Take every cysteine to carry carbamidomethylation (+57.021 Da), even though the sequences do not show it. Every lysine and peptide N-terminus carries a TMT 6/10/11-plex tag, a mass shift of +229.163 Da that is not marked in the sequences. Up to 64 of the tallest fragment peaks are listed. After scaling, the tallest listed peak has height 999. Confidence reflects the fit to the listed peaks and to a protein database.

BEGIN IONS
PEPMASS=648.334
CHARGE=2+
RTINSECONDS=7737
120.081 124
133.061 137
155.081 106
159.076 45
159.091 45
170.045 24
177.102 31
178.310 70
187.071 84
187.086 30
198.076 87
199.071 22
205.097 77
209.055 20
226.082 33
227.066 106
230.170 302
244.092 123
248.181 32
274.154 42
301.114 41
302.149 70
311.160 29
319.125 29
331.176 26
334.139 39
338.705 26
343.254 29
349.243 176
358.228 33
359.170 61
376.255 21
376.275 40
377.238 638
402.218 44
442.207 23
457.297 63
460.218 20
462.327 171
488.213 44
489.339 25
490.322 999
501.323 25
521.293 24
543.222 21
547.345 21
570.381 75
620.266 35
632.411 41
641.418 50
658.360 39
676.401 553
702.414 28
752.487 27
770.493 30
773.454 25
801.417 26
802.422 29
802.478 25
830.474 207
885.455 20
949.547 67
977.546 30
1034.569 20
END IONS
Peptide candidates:
#1 FLWPGFGEN (99%)
Calculated mass: 1294.6549 Da; Bond coverage: 8 of 8; Neutral mass: 1294.653 Da; Order not fixed by the main ion series: none
Peak labels: b2 = 490.322; b1 = 377.238; b3 = 676.401; whole tag = 230.170; b5 = 830.474; a1 = 349.243; a2 = 462.327; y1 = 133.061; imm(F) = 120.081; y2-H2O = 244.092; int(PG) = 155.081; int(GE) = 187.071; int(GF) = 205.097; int(PGF) = 302.149; a6 = 949.547; int(PGFG) = 359.170; int(GE-CO) = 159.076; imm(W) = 159.091; int(PGFGE) = 488.213; y3-H2O = 301.114; int(FGE) = 334.139; y6 = 620.266; int(GF-CO) = 177.102; b6 = 977.546; y3 = 319.125; a5 = 802.478; b4 = 773.454; b7 = 1034.569

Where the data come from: Biological source: Mus musculus. The sample: material: jejunal tissue. Protease for the digest: trypsin. The fragmentation method was HCD, and the measurements were made on Orbitrap Fusion Lumos.